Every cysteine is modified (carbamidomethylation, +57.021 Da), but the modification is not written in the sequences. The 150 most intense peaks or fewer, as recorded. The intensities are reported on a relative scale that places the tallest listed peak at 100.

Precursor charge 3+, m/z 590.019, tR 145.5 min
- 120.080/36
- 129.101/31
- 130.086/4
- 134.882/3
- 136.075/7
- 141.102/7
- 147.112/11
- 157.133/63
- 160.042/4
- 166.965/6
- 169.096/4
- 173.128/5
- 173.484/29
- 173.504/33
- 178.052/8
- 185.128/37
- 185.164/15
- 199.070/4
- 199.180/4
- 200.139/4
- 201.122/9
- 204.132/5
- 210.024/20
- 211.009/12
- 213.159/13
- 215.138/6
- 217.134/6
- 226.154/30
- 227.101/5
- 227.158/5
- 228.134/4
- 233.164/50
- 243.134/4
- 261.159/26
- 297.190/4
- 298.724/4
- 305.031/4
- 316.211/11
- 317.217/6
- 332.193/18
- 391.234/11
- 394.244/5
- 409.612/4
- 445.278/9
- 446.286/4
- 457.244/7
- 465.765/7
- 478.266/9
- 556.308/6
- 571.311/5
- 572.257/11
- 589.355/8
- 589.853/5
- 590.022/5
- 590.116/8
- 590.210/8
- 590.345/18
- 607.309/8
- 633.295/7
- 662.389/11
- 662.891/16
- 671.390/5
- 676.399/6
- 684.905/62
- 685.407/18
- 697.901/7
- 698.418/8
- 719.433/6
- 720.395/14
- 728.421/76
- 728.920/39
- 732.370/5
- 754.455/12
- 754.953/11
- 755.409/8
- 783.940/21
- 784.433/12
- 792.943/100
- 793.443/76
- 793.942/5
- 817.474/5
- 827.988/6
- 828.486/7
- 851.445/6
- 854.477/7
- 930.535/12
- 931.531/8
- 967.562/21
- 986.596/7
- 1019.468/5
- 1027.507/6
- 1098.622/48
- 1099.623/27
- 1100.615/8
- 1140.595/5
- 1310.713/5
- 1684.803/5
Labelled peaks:
- 147.11: y1 +K
- 391.23: y3 +PF
- 478.27: y4 +S
- 607.31: y5 +E
- 720.40: y6 +L
- 930.54: y8 +PL
- 465.77: y8++
- 1098.62: y10 +PA
- 662.39: y12++ +PK
- 697.90: y13++ +A
- 754.46: y14++ +L
- 827.99: y15++ +F
- 261.16: b2 +IF
- 445.28: b4 +LA
- 129.10: y1-H2O
- 130.09: y1-NH3
- 233.16: a2
- 590.02: p+++
- 297.19: APK internal
- 394.24: APKP internal
- 120.08: imm. F
- 446.29: b4 M+1
- 662.89: y12++ M+1
- 754.95: y14++ M+1
- 828.49: y15++ M+1
- 931.53: y8 M+1
- 1099.62: y10 M+1
Assignment: IFLAPKPAPLLESPFK
Confidence: secure
Modified residues: none
Explained intensity: 28%
Bonds covered: 11 of 15
Protein match: AP-3 complex subunit beta-1 (Ap3b1, Q9Z1T1)
Organism: Mus musculus
Residues whose order the peaks leave open: P5-K6, P7-A8, P9-L10, P14-F15

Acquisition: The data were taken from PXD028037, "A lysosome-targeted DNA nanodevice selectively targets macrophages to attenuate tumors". In terms of species, the sample is from Mus musculus. enzyme=trypsin. MS2 spectra: HCD, acquired on Orbitrap Fusion Lumos.